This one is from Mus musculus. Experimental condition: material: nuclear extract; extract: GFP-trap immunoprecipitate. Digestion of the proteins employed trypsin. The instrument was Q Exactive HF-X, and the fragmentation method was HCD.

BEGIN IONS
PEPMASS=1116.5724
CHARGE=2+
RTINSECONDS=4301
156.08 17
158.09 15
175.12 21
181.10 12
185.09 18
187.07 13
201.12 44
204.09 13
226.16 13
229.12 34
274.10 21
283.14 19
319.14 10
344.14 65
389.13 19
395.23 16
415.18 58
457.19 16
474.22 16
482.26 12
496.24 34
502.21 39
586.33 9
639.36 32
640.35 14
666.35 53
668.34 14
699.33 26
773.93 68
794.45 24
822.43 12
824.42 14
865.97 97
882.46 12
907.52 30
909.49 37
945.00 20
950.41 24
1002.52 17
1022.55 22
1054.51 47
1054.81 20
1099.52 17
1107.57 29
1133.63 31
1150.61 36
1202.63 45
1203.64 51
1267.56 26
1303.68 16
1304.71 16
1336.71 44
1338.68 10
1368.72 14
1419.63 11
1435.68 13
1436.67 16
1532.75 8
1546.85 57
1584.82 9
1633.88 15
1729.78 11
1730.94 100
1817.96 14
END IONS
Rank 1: DIDASPSPLSVQDLKGLGYEK (prob. 0.99)
Mods: none | Theoretical neutral mass: 2231.1321 Da | Mass error: -0.8 ppm | Cleavages seen: 12 of 20 | Taxon: Mus musculus
Peak annotations:
mz,ion
1730.94,y16
865.97,y16^2+
773.93,y14^2+
344.14,b3
415.18,b4
1546.85,y14
666.35,y6
1336.71,y12
201.12,a2
502.21,b5
909.49,y17^2+
1150.61,y10
496.24,y4
229.12,b2
907.52,y8
1107.57,precursor-H2O^2+
1022.55,y9
274.10,int DAS
945.00,y18^2+
185.09,int SP
1002.52,y19^2+
395.23,int PSPL
474.22,a5
1633.88,y15
1817.96,y17
187.07,int DA
482.26,int PSPLS